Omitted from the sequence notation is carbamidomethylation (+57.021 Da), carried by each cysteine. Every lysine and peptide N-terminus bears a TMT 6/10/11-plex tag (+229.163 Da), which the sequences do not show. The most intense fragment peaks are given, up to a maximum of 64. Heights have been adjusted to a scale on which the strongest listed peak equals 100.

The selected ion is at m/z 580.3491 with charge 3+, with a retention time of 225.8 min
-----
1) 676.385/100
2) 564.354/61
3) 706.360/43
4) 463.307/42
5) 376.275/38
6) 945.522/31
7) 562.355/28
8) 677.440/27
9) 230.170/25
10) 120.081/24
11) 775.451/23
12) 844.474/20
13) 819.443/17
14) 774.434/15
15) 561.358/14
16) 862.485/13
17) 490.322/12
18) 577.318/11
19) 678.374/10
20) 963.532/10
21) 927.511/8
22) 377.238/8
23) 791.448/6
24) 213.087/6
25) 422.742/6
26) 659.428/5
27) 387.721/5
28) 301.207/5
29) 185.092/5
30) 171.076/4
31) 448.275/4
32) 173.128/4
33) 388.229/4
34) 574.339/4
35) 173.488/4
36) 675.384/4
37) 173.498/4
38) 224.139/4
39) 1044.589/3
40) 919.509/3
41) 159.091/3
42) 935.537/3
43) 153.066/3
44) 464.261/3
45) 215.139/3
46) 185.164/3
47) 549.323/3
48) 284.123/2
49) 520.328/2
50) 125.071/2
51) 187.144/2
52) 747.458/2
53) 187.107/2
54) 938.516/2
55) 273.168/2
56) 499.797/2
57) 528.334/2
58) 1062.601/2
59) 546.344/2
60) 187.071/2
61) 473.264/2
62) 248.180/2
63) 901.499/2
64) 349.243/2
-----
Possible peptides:
  FLAN[Deamidated]VSTVLTSK, 99%
Molecular formula: C74[13C]8H137N15[15N]2O23 | Monoisotopic mass: 1738.0282 Da | Precursor mass error: -1.6 ppm | Backbone bonds with an ion: 11 of 11 | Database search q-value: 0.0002 | Observed mass: 1738.025 Da | Order not shown by the fragments: none
Marked peaks: {"376.28": "y_1", "463.31": "y_2", "564.35": "y_3", "677.44": "y_4", "377.24": "b_1", "490.32": "b_2", "561.36": "b_3", "676.39": "b_4", "775.45": "b_5", "862.49": "b_6", "963.53": "b_7", "1062.60": "b_8", "546.34": "y_3-H2O", "659.43": "y_4-H2O", "844.47": "b_6-H2O", "945.52": "b_7-H2O", "1044.59": "b_8-H2O", "349.24": "a_1", "747.46": "a_5", "935.54": "a_7", "187.07": "internal AN[Deamidated]", "187.11": "internal VS", "187.14": "internal LT-CO", "215.14": "internal LT", "120.08": "Imm-F", "230.17": "intact tag"}

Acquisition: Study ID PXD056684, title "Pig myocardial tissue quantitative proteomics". The sample was sourced from Sus scrofa domesticus. Digestion protease: trypsin. The mass spectrometer used was Orbitrap Fusion, with HCD as the fragmentation method.